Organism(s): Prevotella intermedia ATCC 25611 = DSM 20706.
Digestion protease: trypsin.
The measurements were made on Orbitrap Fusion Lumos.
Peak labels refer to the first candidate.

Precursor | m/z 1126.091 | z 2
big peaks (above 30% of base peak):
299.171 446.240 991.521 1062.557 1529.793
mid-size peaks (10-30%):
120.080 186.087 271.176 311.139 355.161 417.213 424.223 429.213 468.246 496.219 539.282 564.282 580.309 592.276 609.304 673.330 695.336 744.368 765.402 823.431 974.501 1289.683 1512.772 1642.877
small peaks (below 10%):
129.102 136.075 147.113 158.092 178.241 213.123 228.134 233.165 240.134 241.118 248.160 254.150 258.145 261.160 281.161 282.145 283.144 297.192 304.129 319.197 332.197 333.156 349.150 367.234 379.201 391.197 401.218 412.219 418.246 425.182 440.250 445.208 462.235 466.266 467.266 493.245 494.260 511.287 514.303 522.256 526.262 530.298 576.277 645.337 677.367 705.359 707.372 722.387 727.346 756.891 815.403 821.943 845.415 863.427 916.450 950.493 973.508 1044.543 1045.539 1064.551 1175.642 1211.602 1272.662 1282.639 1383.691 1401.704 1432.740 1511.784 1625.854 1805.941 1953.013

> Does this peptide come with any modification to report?
Yes, the following: methylation on E8.

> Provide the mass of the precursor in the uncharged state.
Subtract 1.00728 from the m/z and multiply the result by 2: 2250.167 Da.

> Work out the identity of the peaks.
147.113 = y1 +K, 248.160 = y2 +T, 319.197 = y3 +A, 466.266 = y4 +F, 580.309 = y5 +N, 695.336 = y6 +D, 823.431 = y7 +K, 991.521 = y9 +PA, 1062.557 = y10 +A, 1175.642 = y11 +L, 1289.683 = y12 +N, 1432.740 = y13 +E(me), 1529.793 = y14 +P, 765.402 = y14(2+), 1642.877 = y15 +L, 821.943 = y15(2+), 1805.941 = y16 +Y, 1953.013 = y17 +F, 186.087 = b2 +NA, 299.171 = b3 +L, 446.240 = b4 +F, 609.304 = b5 +Y, 722.387 = b6 +L, 129.102 = y1-H2O, 973.508 = y9-H2O, 974.501 = y9-NH3, 1044.543 = y10-H2O, 1045.539 = y10-NH3, 1272.662 = y12-NH3, 1511.784 = y14-H2O, 1512.772 = y14-NH3, 756.891 = y14-NH3(2+), 1625.854 = y15-NH3, 281.161 = b3-H2O, 282.145 = b3-NH3, 429.213 = b4-NH3, 592.276 = b5-NH3, 705.359 = b6-NH3, 158.092 = a2, 271.176 = a3, 418.246 = a4, 213.123 = int PE(me)-CO, 228.134 = int NL, 233.165 = int LF-CO, 240.134 = int APA, 241.118 = int PE(me), 261.160 = int LF, 283.144 = int FY-CO, 297.192 = int PAK, 311.139 = int FY, 332.197 = int ALF, 333.156 = int NFA, 355.161 = int PE(me)N, 412.219 = int PAKD, 424.223 = int LFY, 468.246 = int LPE(me)N, 526.262 = int PAKDN, 539.282 = int PE(me)NLA, 673.330 = int PAKDNF, 120.080 = Imm-F, 136.075 = Imm-Y

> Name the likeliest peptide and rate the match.
NALFYLPE(me)NLAPAKDNFATK
ID confidence: 90%
Other contenders: none in contention

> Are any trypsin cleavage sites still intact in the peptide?
Uncut after K14; total 1.